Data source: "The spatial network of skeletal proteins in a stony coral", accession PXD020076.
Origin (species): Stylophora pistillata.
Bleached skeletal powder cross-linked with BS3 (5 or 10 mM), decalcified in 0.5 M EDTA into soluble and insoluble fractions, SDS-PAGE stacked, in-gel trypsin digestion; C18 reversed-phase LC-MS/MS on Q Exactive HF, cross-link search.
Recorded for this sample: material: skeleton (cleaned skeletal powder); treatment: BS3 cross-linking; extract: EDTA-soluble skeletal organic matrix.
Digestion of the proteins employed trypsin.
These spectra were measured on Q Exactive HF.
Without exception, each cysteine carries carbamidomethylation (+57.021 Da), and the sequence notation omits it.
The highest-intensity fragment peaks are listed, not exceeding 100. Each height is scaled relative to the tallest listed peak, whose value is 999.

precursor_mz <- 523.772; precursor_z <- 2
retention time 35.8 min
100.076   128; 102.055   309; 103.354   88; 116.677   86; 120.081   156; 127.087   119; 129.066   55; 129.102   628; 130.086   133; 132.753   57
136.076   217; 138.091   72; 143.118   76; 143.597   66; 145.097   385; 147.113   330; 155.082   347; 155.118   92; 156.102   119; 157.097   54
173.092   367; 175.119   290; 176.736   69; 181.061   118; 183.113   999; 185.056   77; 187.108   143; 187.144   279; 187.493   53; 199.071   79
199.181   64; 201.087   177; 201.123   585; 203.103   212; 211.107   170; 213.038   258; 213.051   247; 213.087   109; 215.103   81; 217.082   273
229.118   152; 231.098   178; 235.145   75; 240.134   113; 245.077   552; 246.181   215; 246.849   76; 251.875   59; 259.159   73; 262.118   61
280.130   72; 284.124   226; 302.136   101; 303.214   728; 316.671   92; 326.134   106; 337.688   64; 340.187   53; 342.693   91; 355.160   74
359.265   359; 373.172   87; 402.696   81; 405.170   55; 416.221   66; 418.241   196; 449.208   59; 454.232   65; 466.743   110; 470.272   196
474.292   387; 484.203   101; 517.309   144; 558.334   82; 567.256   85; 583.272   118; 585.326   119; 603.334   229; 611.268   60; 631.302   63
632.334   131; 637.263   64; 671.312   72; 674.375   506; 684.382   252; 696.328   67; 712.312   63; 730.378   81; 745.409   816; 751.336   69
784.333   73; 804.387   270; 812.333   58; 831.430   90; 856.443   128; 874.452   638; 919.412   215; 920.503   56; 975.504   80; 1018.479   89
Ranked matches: {"ATEAAEN(+0.98)LVK": 0.99}
Mods: deamidation on N7; Chemical formula: C44H75N11O18; Intensity explained: 37%; Bonds covered: 9 of 9; Protein: Polycystic kidney disease protein 1-like 1 (PKD1L1, A0A2B4SPA5); Protein's organism: Stylophora pistillata; Measured neutral mass: 1045.529 Da; Order not fixed by the main ion series: none
Interpreted peaks:
745.409 y7
874.452 y8
129.102 y1-H2O
674.375 y6
474.292 y4
145.097 a2
173.092 b2
359.265 y3
155.082 b2-H2O
147.113 y1
102.055 imm(E)
603.334 y5
284.124 b3-H2O
246.181 y2
130.086 y1-NH3
856.443 y8-H2O
585.326 y5-H2O
302.136 b3
373.172 b4
975.504 y9
355.160 b4-H2O
784.333 b8-NH3
337.688 y6^2+